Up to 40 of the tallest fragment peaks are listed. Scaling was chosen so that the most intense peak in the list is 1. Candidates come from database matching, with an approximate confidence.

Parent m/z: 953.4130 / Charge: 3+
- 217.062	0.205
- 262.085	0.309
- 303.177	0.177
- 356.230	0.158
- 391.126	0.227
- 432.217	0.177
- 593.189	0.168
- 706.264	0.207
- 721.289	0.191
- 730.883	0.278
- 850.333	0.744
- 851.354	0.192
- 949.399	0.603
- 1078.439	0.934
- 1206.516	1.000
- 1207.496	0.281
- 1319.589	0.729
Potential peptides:
  M[Oxidation]NESDIWFEEK[GG]LQEVEC[Carbamidomethyl]EEQR (prob. 0.99)
Modifications: oxidation on M1, a diglycine remnant of ubiquitin on K11 and carbamidomethylation on C17 | Formula: C119H180N32O46S2 | Precursor error: +0.0 ppm | Share of listed intensity explained: 85% | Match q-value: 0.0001 | Protein: Sorting nexin-1 (Snx1, Q9WV80) | Residues: 302-322 | Neutral mass: 2857.217 Da
Fragment ions:
b2+: 262.085
y2+: 303.177
int. K[GG]L: 356.230
b3+: 391.126
y3+: 432.217
b5+: 593.189
b6+: 706.264
y5+: 721.289
y6+: 850.333
y7+: 949.399
y8+: 1078.439
y9+: 1206.516
y10+: 1319.589

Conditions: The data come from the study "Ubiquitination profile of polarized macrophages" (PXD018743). The sample under study is from Mus musculus. Recorded for this sample: material: macrophages; treatment: lipopolysaccharide; extract: K-ε-GG ubiquitin remnant peptide enrichment. Protease used: trypsin. Instrument: Q Exactive, HCD.